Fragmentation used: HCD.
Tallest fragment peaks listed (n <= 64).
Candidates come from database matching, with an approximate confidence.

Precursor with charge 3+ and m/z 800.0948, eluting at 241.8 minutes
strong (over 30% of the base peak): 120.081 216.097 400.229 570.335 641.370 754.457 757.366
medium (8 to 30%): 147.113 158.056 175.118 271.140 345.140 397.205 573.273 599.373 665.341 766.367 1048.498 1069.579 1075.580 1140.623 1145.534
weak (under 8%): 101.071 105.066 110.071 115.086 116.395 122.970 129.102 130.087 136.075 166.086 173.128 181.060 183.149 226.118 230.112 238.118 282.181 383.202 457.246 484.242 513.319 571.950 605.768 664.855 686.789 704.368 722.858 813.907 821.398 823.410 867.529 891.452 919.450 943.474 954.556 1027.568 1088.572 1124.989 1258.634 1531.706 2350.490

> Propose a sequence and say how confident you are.
SQEPQLHVEPLADSLLAGIPQR (secure)

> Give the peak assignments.
175.118,y1
400.229,y3
513.319,y4
570.335,y5
641.370,y6
754.457,y7
867.529,y8
954.556,y9
1069.579,y10
1140.623,y11
1027.568,y19++
216.097,b2
345.140,b3
919.450,b8
1048.498,b9
1145.534,b10
573.273,b10++
1258.634,b11
665.341,b12++
722.858,b13++
1531.706,b14
766.367,b14++
943.474,b18++
383.202,y3-NH3
757.366,b14-H2O++
813.907,b15-H2O++
226.118,internal PQ
282.181,internal PLA
397.205,internal PLAD
704.368,internal PQLHVE
101.071,imm Q
110.071,imm H

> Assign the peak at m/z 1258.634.
The peak at m/z 1258.634 belongs to b11, i.e. the first 11 residues (SQEPQLHVEPL), charge 1+.

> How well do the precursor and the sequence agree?
Using the theoretical m/z of 800.0957, one obtains an error of -1.1 ppm.

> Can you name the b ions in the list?
b2, b3, b8, b9, b10, b11, b12, b13, b14 and b18.